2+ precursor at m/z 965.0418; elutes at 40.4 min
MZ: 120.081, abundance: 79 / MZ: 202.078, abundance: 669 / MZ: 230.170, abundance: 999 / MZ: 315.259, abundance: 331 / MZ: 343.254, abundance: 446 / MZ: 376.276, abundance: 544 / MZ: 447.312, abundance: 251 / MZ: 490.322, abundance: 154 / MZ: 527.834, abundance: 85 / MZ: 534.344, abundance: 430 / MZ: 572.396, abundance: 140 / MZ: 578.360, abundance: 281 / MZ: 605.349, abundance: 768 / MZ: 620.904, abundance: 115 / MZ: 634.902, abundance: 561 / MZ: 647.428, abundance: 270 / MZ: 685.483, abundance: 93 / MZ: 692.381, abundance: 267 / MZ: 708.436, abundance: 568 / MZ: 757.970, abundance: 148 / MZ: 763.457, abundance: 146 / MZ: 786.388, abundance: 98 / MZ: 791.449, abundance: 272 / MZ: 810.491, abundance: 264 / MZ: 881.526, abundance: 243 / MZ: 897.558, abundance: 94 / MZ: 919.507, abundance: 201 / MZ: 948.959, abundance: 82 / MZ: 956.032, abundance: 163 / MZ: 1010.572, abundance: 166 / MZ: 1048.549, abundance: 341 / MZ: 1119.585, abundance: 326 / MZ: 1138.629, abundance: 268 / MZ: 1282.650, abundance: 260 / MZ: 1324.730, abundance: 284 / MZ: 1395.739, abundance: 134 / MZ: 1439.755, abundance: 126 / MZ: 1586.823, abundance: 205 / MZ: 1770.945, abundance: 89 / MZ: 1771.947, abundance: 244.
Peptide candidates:
* (+229.16)-IFDSVQEAYLSAK(+229.16) [confident]
PTMs: a TMT 6/10/11-plex tag on the N-terminus and a TMT 6/10/11-plex tag on K13
Formula: C83[13C]8H143N17[15N]2O26
Theoretical neutral mass: 1928.0661 Da
Precursor error: +1.5 ppm
Intensity explained: 71%
Backbone bonds with an ion: 12 of 12
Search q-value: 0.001
Order taken from the database: none
Labelled peaks: 376.276: y1 +K(+229.16); 447.312: y2 +A; 534.344: y3 +S; 647.428: y4 +L; 810.491: y5 +Y; 881.526: y6 +A; 1010.572: y7 +E; 1138.629: y8 +Q; 1324.730: y10 +SV; 1439.755: y11 +D; 1586.823: y12 +F; 343.254: b1 +(+229.16)-I; 490.322: b2 +F; 605.349: b3 +D; 692.381: b4 +S; 791.449: b5 +V; 919.507: b6 +Q; 1048.549: b7 +E; 1119.585: b8 +A; 1282.650: b9 +Y; 1395.739: b10 +L; 315.259: a1; 763.457: a5; 956.032: p-H2O 2+; 120.081: imm F; 230.170: whole tag

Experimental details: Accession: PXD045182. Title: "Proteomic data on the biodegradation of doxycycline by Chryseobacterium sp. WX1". Sample origin: Chryseobacterium sp. P567. Experimental condition: strain: WX1; material: cells; time: 24 h; medium: doxycycline degradation medium. Proteolysis was carried out with trypsin. Run on Orbitrap Exploris 480, fragmented with HCD.